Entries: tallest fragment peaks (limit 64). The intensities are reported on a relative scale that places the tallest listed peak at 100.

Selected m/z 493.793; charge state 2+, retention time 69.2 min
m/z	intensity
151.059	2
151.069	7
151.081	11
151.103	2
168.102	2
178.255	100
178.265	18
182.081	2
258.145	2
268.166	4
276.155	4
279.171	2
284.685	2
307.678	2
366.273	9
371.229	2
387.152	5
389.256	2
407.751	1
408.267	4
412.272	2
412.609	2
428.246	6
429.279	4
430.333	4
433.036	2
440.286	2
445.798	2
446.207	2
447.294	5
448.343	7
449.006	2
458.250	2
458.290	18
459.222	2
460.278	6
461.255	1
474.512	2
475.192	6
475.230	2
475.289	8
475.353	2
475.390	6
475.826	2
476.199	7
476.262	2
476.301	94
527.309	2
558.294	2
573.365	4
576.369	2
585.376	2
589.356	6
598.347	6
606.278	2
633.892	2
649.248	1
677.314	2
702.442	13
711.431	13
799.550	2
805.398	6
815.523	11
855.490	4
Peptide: ARWLALGSL [fairly confident, 90%]
Monoisotopic mass: 985.5709 Da
Share of listed intensity explained: 11%
Backbone bonds with an ion: 5 of 8
Taxon: Homo sapiens
Order taken from the database: A1-W3, G7-S8
Peak annotations: b6 at 711.431 | b8 2+ at 428.246 | b5 at 598.347 | y5 at 460.278 | b8 at 855.490 | y3 at 276.155 | y6 at 573.365 | y3-H2O at 258.145 | b4 at 527.309 | y4-H2O at 371.229

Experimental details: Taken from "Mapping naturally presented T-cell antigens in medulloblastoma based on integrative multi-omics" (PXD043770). The sample was prepared from Homo sapiens. Experimental condition: material: brain tumor tissue; clinical group: medulloblastoma; extract: HLA class I immunoprecipitation (W6/32). The analysis was done without digesting the sample with a protease. For these measurements the instrument was Orbitrap Fusion Lumos and fragmentation was done by CID.